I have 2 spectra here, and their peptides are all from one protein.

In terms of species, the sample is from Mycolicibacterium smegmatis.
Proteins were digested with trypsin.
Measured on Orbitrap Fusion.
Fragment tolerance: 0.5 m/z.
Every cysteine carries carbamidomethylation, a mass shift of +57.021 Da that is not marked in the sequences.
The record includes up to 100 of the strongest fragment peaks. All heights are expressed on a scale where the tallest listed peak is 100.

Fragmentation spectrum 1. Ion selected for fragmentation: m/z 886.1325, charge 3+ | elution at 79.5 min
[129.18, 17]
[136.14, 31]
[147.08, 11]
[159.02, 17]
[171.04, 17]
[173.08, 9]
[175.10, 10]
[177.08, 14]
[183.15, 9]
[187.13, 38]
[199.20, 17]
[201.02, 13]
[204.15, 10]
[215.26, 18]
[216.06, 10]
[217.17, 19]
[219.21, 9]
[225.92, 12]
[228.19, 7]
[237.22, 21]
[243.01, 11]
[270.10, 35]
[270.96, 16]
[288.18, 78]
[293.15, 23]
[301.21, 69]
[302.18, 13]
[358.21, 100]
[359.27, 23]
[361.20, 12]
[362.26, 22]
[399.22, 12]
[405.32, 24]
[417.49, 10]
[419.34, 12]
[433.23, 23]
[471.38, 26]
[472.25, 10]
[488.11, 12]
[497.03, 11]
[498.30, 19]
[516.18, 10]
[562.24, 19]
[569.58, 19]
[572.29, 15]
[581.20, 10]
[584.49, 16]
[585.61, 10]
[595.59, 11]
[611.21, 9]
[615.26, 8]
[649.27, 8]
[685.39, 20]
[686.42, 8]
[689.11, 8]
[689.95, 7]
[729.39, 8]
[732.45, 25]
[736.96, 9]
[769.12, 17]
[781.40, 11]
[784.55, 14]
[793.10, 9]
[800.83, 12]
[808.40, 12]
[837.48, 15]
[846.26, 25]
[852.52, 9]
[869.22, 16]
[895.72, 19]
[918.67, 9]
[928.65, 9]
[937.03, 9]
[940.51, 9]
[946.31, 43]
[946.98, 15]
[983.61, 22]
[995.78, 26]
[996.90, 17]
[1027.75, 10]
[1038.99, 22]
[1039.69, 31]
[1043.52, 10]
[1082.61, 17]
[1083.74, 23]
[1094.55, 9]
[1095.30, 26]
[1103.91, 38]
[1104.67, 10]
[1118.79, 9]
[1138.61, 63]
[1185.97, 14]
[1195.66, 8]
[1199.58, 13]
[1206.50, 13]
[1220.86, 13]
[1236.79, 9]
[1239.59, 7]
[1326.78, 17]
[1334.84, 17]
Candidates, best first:
#1 ADTYESVTVEVKDHVAQVTLIGPGK, near certain, 99%
Explained peaks: 147.08 = y1 | 204.15 = y2 | 301.21 = y3 | 358.21 = y4 | 471.38 = y5 | 584.49 = y6 | 685.39 = y7 | 784.55 = y8 | 983.61 = y10 | 1082.61 = y11 | 1334.84 = y13 | 781.40 = y15²⁺ | 846.26 = y16²⁺ | 895.72 = y17²⁺ | 946.31 = y18²⁺ | 995.78 = y19²⁺ | 1103.91 = y21²⁺ | 187.13 = b2 | 288.18 = b3 | 270.10 = b3-H2O | 433.23 = b4-H2O | 562.24 = b5-H2O | 649.27 = b6-H2O | 937.03 = b17²⁺ or y18-H2O²⁺ | 136.14 = immonium Y | 359.27 = y4+i | 472.25 = y5+i | 686.42 = y7+i

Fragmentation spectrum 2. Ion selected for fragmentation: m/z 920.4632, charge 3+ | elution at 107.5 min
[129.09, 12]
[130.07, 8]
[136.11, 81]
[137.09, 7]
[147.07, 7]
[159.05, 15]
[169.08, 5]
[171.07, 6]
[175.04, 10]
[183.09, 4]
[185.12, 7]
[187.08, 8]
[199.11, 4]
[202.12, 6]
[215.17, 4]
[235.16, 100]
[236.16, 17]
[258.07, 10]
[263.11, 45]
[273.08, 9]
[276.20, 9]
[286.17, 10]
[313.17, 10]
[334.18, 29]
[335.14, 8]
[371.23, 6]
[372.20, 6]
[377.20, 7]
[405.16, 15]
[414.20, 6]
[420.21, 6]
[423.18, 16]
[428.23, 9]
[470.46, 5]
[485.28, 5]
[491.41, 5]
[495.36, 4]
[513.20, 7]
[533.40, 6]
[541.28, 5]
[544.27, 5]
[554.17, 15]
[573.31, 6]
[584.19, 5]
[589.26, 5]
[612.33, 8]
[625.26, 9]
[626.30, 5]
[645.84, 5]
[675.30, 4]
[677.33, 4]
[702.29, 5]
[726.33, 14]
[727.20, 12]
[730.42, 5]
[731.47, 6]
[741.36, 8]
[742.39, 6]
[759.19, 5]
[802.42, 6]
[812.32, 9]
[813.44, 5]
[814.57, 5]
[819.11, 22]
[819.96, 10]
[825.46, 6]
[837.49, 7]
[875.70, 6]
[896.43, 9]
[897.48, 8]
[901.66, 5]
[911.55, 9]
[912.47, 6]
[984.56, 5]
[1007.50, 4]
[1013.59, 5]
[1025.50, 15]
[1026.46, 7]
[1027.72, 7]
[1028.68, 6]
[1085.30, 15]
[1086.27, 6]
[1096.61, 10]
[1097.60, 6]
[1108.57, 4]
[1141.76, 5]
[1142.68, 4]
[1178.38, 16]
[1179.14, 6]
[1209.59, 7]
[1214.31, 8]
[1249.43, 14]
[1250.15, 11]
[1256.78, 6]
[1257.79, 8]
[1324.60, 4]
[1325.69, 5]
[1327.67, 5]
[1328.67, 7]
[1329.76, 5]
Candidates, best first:
#1 YVAAWNSAFLPSKDLAEAVTAMFEK, near certain, 99%
Explained peaks: 147.07 = y1 | 276.20 = y2 | 423.18 = y3 | 554.17 = y4 | 625.26 = y5 | 313.17 = y5²⁺ | 726.33 = y6 | 825.46 = y7 | 896.43 = y8 | 1025.50 = y9 | 1096.61 = y10 | 1209.59 = y11 | 1324.60 = y12 | 819.11 = y15²⁺ | 984.56 = y18²⁺ | 1085.30 = y20²⁺ | 1178.38 = y21²⁺ | 1249.43 = y23²⁺ | 263.11 = b2 | 334.18 = b3 | 405.16 = b4 | 129.09 = y1-H2O | 258.07 = y2-H2O | 1007.50 = y9-H2O | 235.16 = a2 | 136.11 = immonium Y | 159.05 = immonium W | 1026.46 = y9+i | 1097.60 = y10+i

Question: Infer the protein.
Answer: Delta3,5-delta2,4-dienoyl-CoA isomerase (MSMEG_6353, A0R5Y0).

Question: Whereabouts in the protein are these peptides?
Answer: ADTYESVTVEVKDHVAQVTLIGPGK (2-26), YVAAWNSAFLPSKDLAEAVTAMFEK (239-263).

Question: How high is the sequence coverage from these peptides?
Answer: That is 50 of 271 residues, so 18%.